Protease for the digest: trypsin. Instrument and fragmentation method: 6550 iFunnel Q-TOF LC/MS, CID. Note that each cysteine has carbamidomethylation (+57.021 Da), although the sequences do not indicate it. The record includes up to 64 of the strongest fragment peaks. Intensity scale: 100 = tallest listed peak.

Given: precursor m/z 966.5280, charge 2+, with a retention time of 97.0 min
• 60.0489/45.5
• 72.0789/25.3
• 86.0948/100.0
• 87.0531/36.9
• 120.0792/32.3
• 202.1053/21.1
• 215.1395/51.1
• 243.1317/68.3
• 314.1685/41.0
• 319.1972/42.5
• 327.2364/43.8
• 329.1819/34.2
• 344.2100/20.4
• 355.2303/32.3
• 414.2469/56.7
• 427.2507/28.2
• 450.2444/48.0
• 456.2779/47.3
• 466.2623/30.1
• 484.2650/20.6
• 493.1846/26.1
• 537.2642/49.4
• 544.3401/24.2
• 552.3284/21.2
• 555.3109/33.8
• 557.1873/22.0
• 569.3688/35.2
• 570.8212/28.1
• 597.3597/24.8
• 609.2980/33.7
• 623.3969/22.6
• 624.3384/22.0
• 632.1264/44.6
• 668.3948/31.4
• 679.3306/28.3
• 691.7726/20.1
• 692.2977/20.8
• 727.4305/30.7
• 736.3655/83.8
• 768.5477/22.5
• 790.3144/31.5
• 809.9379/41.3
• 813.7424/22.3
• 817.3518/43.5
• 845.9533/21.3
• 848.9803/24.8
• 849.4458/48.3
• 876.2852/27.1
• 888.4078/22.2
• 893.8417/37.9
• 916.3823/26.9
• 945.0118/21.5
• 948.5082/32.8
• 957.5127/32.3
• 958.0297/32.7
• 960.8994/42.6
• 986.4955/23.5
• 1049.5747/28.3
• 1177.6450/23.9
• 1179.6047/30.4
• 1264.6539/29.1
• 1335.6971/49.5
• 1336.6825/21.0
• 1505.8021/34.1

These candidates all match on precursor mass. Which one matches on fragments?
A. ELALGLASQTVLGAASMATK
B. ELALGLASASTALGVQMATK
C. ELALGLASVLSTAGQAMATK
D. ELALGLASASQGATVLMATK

ELALGLASQTVLGAASMATK, labeled A. The b and y ions that match come to 17 for A, 12 for B, 12 for C and 12 for D.

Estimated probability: 99%
What each peak is:
86.0948  imm L/I
736.3655  y8
243.1317  b2
215.1395  a2
1335.6971  y14
537.2642  y5
849.4458  y9
450.2444  y4
319.1972  y3
809.9379  y17^2
314.1685  b3
569.3688  a6
329.1819  int QTV
1505.8021  y16
948.5082  y10
958.0297  precursor-NH3^2
957.5127  precursor-H2O^2
355.2303  int LALG
668.3948  b7
466.2623  b5-H2O
1264.6539  y13
1049.5747  y11
427.2507  b4
72.0789  imm V
597.3597  b6
1177.6450  y12